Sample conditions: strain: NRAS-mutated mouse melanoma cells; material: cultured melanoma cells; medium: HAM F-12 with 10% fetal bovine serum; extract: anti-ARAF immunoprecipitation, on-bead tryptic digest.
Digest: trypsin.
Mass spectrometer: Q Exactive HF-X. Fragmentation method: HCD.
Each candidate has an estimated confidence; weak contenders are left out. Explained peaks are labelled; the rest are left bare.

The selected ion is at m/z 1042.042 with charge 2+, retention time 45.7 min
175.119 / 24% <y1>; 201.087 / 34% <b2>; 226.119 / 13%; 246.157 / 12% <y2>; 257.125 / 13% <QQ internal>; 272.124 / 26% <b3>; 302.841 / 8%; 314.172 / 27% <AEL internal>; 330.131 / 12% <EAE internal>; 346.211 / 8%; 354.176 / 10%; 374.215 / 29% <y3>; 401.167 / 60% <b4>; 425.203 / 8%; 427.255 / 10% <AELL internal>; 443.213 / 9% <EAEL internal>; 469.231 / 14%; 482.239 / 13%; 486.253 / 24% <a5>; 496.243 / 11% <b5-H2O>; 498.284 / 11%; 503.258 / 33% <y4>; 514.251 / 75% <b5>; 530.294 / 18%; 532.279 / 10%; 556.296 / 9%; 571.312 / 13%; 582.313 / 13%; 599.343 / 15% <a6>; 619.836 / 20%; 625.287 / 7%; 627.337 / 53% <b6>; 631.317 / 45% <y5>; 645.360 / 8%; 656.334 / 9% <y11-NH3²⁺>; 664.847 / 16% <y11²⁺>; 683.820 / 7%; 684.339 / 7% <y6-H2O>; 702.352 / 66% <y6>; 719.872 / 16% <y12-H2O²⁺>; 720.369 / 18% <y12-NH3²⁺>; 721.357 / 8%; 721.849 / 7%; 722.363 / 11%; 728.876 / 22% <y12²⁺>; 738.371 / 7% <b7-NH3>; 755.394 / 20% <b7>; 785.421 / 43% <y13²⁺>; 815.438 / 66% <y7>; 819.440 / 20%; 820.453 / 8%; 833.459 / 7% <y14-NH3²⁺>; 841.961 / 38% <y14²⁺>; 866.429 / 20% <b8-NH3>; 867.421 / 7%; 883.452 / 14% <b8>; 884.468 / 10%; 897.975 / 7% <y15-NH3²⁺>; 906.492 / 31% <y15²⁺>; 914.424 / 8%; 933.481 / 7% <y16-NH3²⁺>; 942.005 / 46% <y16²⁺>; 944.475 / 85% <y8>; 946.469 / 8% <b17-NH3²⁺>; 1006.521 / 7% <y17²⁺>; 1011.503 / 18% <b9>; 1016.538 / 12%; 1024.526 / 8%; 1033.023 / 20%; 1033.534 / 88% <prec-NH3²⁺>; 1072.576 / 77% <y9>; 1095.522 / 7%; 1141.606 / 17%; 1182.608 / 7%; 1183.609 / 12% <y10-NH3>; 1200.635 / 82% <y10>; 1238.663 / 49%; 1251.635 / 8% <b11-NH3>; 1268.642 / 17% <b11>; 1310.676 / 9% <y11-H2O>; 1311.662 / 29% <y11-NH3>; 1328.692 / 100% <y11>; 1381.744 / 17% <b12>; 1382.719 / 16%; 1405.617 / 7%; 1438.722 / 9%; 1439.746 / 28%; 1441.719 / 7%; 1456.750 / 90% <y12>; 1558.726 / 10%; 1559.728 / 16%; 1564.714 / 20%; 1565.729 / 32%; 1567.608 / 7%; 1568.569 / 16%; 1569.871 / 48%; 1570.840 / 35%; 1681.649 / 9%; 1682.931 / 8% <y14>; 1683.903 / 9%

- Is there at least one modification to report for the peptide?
  No reportable modification.

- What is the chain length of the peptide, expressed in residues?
  18 residues in total.

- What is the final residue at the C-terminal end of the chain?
  R, arginine.

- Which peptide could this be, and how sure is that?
  AEAELLQQQKELAQEQAR
Confidence: 99%

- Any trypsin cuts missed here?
  The missed-cleavage count is 1, with no cut after K10.

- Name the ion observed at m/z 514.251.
  The signal at m/z 514.251 is annotated b5: the first 5 residues (AEAEL), charge 1+.